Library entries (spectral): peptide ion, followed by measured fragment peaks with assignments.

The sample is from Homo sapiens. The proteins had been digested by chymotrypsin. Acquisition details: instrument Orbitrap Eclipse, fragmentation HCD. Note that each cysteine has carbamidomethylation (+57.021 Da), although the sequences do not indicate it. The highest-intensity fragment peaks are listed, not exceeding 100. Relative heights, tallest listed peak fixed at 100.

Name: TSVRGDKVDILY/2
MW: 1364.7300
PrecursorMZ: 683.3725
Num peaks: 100
120.081 14
129.102 93
136.075 59 Imm-Y
165.054 28
178.053 16
181.556 17
181.573 17
182.081 79 y1
185.165 20
201.124 31
225.098 15
226.119 14
229.117 18
240.134 19
253.119 22
258.145 23
269.159 14
279.134 26
295.166 27 y2
297.192 13
325.187 16
342.157 21
350.172 13
396.709 35
400.217 24 int(GDKV)
408.239 13
413.231 23 b8-H2O²⁺
422.237 17 b8²⁺
457.241 37
470.747 13 b9-H2O²⁺
479.752 95 b9²⁺
503.935 17
507.265 17
513.269 32
513.604 17
513.781 20
519.745 36
522.295 99
527.275 16
532.935 12
536.288 100 b10²⁺
536.603 16
541.941 15
542.275 23
549.610 14
554.945 16
555.279 70
555.615 49
560.950 19
561.284 70
561.619 48
578.838 59
583.982 12
585.283 12
585.786 22
589.316 15
589.647 36
589.979 25
590.293 95
593.333 12
594.289 32
594.788 47
598.977 24
606.307 14
616.305 32 b6
629.322 13
644.329 12
647.311 17
651.333 16
657.334 20
686.867 16
691.859 12
692.354 14
700.371 27
700.864 40
705.369 24
728.372 34
744.396 26 b7
746.382 14
755.393 25
769.394 35
775.393 13
798.395 21
815.421 17
816.403 16
827.421 13
832.415 20
841.420 28
843.473 14 b8
898.460 15
916.449 31
933.478 13
944.447 44
958.499 75 b9
962.484 16
1044.554 15
1071.576 26 b10
1072.561 16
1136.477 24
1188.582 17
ID confidence: 99%

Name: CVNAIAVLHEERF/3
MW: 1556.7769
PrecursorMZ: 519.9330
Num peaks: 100
120.081 12 Imm-F
129.102 16
131.118 10
132.102 11
133.043 11 a1
136.075 22
141.102 5
143.118 4
149.045 3
157.133 5
158.092 7
159.091 7
166.086 13 y1
167.055 5
169.097 6
171.113 6
173.128 4
181.555 3
181.572 4
185.128 5
185.164 4
186.087 15
188.070 14
201.123 4
202.082 5
205.097 9
213.087 3
215.085 16
215.138 5
225.123 13
229.154 6
232.111 75 a2
235.119 4
242.150 100
243.080 4
243.133 6
251.151 4
256.166 4 int(AIA)
260.106 11 b2
262.118 3
268.159 5
279.170 25
282.144 3
284.194 3
292.129 9
299.062 23
299.171 14 int(NAI)
300.062 28
316.126 3
322.187 4 y2
333.680 5
345.978 5
355.234 19 int(AIAV)
359.170 10 y5²⁺
360.029 5
366.177 5
370.208 7 int(NAIA)
374.149 6 b3
389.221 4
392.182 5
415.035 3
415.714 7 y6²⁺
416.038 13
417.208 6
440.230 5
451.230 6 y3
454.231 4
454.742 4
465.245 8 y7²⁺
479.262 3 int(VLHE)
488.718 10
500.765 11 y8²⁺
502.228 4
557.307 14 y9²⁺
580.273 13 y4
592.824 5 y10²⁺
593.316 5
599.317 3
602.774 21
604.322 4
613.294 10
649.848 18 y11²⁺
655.338 4
666.354 6
673.839 7
677.362 5
717.333 30 y5
724.339 6
794.384 7
804.411 4
830.416 36 y6
837.474 5
841.404 6
853.444 4
907.460 4
908.471 5
929.486 19 y7
1000.522 40 y8
1017.532 9
1113.607 7 y9
ID confidence: 99%

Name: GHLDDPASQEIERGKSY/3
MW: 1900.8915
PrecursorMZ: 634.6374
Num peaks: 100
122.071 7
129.101 27
136.075 16 Imm-Y
141.102 8 int(PA-CO)
143.118 7
155.081 6
167.092 29 a2
169.096 10 int(PA)
169.133 11
171.075 12
178.060 23
181.567 30
182.080 18 y1
195.086 100 b2
197.127 6
213.086 6 int(DP)
216.097 9 int(SQ)
223.107 7
242.148 12
254.148 6
256.131 6
269.112 15 y2
290.160 8 b3-H2O
303.099 10
308.170 27 b3
318.143 12 b6²⁺
328.112 7 int(DDP)
339.202 21
344.144 6 int(LDD)
353.662 7 b7²⁺
367.199 6
423.196 13 b4
464.252 27
471.259 6
501.264 5
503.190 12
520.214 6 b5-H2O
532.283 17
538.224 69 b5
546.766 8 y9-NH3²⁺
548.795 5
549.287 57
574.285 8
584.348 7
592.304 7
598.792 11 y10²⁺
603.317 17
604.328 6
610.328 15 y5
617.308 6
623.298 6
625.827 7
638.826 6
673.840 14 y12-H2O²⁺
674.344 25
678.337 18
682.841 41 y12²⁺
687.348 39
706.313 25 b7
713.378 9
721.354 8 y6-H2O
723.352 7
731.375 54
739.370 26 y6
742.384 7
751.385 6
775.339 6 b8-H2O
789.359 7 y14-NH3²⁺
793.340 10 b8
795.386 7
797.872 9 y14²⁺
798.379 10 y14²⁺ iso1
799.889 7
800.414 6
830.436 14
841.427 6
852.451 41 y7
854.415 11 y15²⁺
901.451 5
911.446 6
912.482 7
915.464 13
927.496 10
928.485 17
963.485 8 y8-H2O
981.495 47 y8
984.522 8
985.512 5
996.518 6
1028.524 8
1050.454 9 b10
1092.534 15 y9-NH3
1096.568 15
1097.562 19
1109.543 21 y9
1180.573 8
1196.584 40 y10
1267.619 10 y11
1364.690 6
1439.703 7
ID confidence: 99%

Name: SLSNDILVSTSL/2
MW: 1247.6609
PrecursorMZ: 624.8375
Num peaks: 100
120.081 17
129.102 19
132.102 33 y1
136.075 9
159.091 6
161.092 11 int(ST-CO)
166.086 9
169.097 6
171.076 18 int(ST-H2O)
173.128 93 a2
178.053 12
181.561 23
185.129 9
185.164 9 int(LV-CO)
187.072 6
189.087 31 int(ST)
197.128 9
199.180 10 int(IL-CO)
201.123 57 b2
210.025 6
212.103 10
213.159 10 int(LV)
215.139 7
216.098 7
219.134 100 y2
227.175 13 int(IL)
229.118 12 int(DI)
240.098 8
243.134 19
245.126 6
258.108 23
268.166 12
270.145 11 b3-H2O
280.172 5
282.181 7
284.161 9
288.155 9 b3
300.155 7
302.170 7 y3-H2O
312.156 10
317.109 29 int(SND)
318.147 5
320.182 9 y3
325.189 6
327.130 9
342.202 9 int(DIL)
343.161 12 int(NDI)
345.141 18
353.255 5
357.177 9
371.194 17
381.250 14
384.189 5 b4-H2O
385.171 6 b4-NH3
389.204 11 y4-H2O
402.199 6 b4
407.213 11 y4
413.164 5
430.194 22 int(LSND)
438.269 6
440.214 8
456.248 7 int(NDIL)
459.229 8
464.181 5
466.340 6
470.261 9
482.192 14
494.335 6
498.259 8
499.216 25 b5-H2O
500.206 12
506.282 6 y5
508.250 5
517.225 23 b5
525.271 7
526.253 6
543.277 22
567.282 7
583.345 8
584.311 5
585.290 12
594.292 6
595.274 12
597.318 6
602.313 8 a6
607.311 9
612.301 29 b6-H2O
613.292 16
619.367 7 y6
630.311 26 b6
642.347 14
698.370 6
708.356 9
711.372 6
725.384 20 b7-H2O
726.375 10
729.382 10
743.394 19 b7
825.444 6
842.467 8 b8
ID confidence: 99%